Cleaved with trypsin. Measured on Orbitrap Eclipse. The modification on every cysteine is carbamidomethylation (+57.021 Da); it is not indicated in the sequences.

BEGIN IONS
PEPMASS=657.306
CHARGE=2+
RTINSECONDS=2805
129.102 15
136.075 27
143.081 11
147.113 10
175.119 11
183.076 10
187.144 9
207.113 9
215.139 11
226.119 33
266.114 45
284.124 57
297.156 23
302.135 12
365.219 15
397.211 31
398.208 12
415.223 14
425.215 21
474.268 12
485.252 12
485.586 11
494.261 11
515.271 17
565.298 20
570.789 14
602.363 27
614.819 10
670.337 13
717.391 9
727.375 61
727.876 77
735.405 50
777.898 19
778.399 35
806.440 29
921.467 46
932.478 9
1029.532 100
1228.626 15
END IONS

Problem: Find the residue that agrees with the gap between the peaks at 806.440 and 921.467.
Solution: Gap of 115.027 observed, consistent with residue mass 115.027 for aspartate (D).

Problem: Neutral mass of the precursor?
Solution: Neutral mass: 1312.597 Da; formula: (m/z − 1.00728) × 2.

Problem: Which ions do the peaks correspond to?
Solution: y1-H2O+ at 129.102, y1+ at 147.113, y3+ at 365.219, y4+ at 494.261, y5+ at 565.298, y7-H2O+ at 717.391, y7+ at 735.405, y8+ at 806.440, y9+ at 921.467

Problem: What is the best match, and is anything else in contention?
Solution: ASSM(+15.99)DAGLAEFAK, high

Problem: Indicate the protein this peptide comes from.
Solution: Protein high chlorophyll fluorescent 107 (KIW84_040863, A0A9D4X9Z0, Pisum sativum), residues 115 to 127.

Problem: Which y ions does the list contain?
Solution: y1, y3, y4, y5, y7, y8 and y9.

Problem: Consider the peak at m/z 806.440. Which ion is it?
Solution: At m/z 806.440 the ion is y8+, which denotes the last 8 residues (AGLAEFAK), charge 1+.